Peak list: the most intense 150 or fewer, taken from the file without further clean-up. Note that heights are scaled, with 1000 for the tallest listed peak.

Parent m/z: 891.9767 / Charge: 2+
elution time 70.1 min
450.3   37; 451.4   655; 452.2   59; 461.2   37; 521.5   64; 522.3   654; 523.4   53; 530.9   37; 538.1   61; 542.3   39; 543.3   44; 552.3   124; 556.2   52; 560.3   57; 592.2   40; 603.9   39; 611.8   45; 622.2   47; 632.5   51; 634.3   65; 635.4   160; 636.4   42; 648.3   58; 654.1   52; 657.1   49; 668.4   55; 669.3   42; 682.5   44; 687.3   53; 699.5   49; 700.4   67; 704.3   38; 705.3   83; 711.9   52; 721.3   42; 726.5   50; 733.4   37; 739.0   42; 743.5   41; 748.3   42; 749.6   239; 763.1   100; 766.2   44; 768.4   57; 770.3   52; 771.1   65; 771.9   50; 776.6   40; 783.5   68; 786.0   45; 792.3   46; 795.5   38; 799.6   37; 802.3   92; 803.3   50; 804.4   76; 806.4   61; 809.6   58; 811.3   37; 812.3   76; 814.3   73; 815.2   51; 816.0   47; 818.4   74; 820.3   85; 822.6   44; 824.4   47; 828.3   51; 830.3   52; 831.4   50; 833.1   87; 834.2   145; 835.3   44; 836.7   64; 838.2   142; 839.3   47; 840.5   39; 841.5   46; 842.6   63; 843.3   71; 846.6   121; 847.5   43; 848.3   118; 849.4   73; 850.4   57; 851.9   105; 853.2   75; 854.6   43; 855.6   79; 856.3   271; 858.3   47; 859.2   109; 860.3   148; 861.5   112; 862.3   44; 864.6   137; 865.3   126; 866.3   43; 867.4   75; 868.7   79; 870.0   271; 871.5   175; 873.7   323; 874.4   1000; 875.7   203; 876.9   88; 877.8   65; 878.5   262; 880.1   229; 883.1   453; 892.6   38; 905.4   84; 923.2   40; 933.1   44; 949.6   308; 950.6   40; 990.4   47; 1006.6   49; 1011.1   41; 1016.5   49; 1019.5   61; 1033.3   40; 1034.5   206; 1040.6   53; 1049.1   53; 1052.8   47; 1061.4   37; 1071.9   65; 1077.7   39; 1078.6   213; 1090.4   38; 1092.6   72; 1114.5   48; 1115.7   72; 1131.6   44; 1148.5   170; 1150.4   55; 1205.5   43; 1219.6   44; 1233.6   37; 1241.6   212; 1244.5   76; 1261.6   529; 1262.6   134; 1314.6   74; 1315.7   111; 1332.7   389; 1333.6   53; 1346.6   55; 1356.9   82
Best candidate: LELADYEAENLAK(tmtpro) - 0.99
Theoretical neutral mass: 1781.9372 Da
Precursor mass error: +0.9 ppm
Matched intensity: 35%
Bonds covered: 8 of 12
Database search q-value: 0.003
Protein: LP21163p (RSG7, Q9VXA3)
Taxon: Drosophila melanogaster
Precursor neutral mass: 1781.939 Da
Stretches of unproven order: L1-D5
Peak identities: 451.4 [y1]; 452.2 [y1 M+1]; 522.3 [y2]; 523.4 [y2 M+1]; 542.3 [b5]; 635.4 [y3]; 636.4 [y3 M+1]; 687.3 [b6-H2O]; 705.3 [b6]; 749.6 [y4]; 878.5 [y5]; 883.1 [p-H2O 2+]; 905.4 [b8]; 949.6 [y6]; 950.6 [y6 M+1]; 1034.5 [b9]; 1078.6 [y7]; 1148.5 [b10]; 1241.6 [y8]; 1261.6 [b11]; 1262.6 [b11 M+1]; 1314.6 [b12-H2O]; 1315.7 [b12-NH3]; 1332.7 [b12]; 1333.6 [b12 M+1]

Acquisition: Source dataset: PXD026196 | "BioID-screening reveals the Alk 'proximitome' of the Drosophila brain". The sample material stems from Drosophila melanogaster. Recorded for this sample: material: larval brain; extract: streptavidin pull-down of biotinylated proteins. Cleaved with trypsin. Instrument: Orbitrap Fusion Lumos, CID. The fragment scans are low resolution (about ±0.5 m/z).